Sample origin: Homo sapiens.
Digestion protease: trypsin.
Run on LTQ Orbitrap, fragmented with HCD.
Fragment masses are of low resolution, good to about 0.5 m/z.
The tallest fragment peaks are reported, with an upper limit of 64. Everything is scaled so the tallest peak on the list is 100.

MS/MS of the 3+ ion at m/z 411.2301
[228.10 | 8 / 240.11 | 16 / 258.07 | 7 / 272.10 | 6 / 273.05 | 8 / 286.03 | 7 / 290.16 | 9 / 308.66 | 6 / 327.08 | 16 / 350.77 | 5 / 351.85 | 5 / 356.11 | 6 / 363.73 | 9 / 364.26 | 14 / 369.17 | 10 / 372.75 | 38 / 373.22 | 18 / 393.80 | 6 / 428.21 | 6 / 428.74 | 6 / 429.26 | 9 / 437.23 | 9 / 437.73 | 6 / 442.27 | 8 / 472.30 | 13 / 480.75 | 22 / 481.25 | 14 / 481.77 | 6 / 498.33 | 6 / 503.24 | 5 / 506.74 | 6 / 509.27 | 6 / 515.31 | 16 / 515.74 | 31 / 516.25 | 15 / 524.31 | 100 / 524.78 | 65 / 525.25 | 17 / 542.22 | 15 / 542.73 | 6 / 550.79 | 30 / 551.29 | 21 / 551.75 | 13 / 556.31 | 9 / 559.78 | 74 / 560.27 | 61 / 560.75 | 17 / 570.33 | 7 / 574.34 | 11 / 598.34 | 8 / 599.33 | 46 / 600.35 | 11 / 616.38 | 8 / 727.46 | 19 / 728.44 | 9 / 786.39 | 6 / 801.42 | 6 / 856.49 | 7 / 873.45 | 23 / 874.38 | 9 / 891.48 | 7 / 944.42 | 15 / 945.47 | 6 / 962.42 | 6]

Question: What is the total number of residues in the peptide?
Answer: A total of 11 residues.

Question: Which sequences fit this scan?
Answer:
  LASSEKGIRDR, 99%

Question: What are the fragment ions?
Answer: 273.05 is y2-NH3, 290.16 is y2, 372.75 is y6^2, 393.80 is b8^2, 429.26 is y3-NH3, 437.23 is y7^2, 480.75 is y8^2, 524.31 is y9^2, 542.22 is y4-NH3, 550.79 is y10-H2O^2, 559.78 is y10^2, 598.34 is b6-H2O or y5-H2O, 616.38 is y5 or b6, 786.39 is b8, 856.49 is y7-NH3, 873.45 is y7, 874.38 is y7 isotope

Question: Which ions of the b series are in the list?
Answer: b8.

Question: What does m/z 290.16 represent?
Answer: The signal at m/z 290.16 corresponds to y2, namely the last 2 residues (DR), charge 1+.

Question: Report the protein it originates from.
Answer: Ribosomal RNA processing protein 1 homolog B (RRP1B, Q14684), residues 16 to 26.